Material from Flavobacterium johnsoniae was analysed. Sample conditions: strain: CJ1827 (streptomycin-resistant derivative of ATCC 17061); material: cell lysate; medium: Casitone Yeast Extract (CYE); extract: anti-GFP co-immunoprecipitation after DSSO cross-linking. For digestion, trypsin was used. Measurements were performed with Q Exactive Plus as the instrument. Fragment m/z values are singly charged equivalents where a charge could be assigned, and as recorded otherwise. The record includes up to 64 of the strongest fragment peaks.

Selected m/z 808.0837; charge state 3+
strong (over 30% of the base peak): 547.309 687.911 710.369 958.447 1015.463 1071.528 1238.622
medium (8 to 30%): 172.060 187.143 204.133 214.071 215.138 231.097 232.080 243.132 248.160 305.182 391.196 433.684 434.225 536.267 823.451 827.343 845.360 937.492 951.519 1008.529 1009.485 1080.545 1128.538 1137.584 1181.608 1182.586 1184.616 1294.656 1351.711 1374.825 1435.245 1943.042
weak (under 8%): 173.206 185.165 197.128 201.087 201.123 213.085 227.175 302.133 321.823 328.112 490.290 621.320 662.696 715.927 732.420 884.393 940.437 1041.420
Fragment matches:
* 248.160 = y2
* 434.225 = y3
* 547.309 = y4
* 710.369 = y5
* 823.451 = y6
* 937.492 = y7
* 1008.529 = y8
* 1137.584 = y9
* 1238.622 = y10
* 1351.711 = y11
* 845.360 = b8
* 958.447 = b9
* 1071.528 = b10
* 536.267 = b10^2
* 1184.616 = b11
* 827.343 = b8-H2O
* 940.437 = b9-H2O
* 187.143 = LT-CO internal
* 197.128 = LT-H2O internal
* 201.087 = EA internal
* 201.123 = SL internal
* 213.085 = PD internal
* 215.138 = LT internal
* 227.175 = LI internal
* 231.097 = TE internal
* 302.133 = TEA internal
* 328.112 = PDD internal
* 391.196 = NLY internal
Candidate: KTNPDDSSLILTEANLYLE[Carbamidomethyl]TK (confidence 0.60); or KTNPDDSSLILTEANLYLETK[Carbamidomethyl] (confidence 0.15)
Measured neutral mass: 2421.229 Da